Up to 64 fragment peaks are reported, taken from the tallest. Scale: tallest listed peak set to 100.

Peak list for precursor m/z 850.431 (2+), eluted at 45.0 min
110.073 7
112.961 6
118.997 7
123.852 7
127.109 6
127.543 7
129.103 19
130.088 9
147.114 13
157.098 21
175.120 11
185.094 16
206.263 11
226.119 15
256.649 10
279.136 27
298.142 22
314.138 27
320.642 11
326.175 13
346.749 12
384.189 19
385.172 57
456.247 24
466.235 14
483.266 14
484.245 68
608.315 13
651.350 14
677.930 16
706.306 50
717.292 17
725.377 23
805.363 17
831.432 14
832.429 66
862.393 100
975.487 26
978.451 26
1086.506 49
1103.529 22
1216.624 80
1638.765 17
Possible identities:
1) SPQ[Deamidated]AVLQLGVNNEDSK (99%)
Mods: deamidation on Q3 | Molecular formula: C71H118N20O28 | Monoisotopic mass: 1698.8424 Da | Intensity explained: 64% | Protein: COMM domain-containing protein 10 (COMMD10, Q9Y6G5) | Precursor neutral mass: 1698.847 Da | Order taken from the database: S1-P2, N11-S15
Fragment annotation: [(147.114, "y1"), (706.306, "y6"), (805.363, "y7"), (862.393, "y8"), (975.487, "y9"), (1103.529, "y10"), (1216.624, "y11"), (185.094, "b2"), (314.138, "b3"), (385.172, "b4"), (484.245, "b5"), (725.377, "b7"), (129.103, "y1-H2O"), (130.088, "y1-NH3"), (1086.506, "y10-NH3"), (466.235, "b5-H2O"), (157.098, "a2"), (456.247, "a5"), (298.142, "internal PQ[Deamidated]A")]

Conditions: Sample origin: Homo sapiens. Peptides were produced with trypsin as the protease. The experiment used HCD for fragmentation.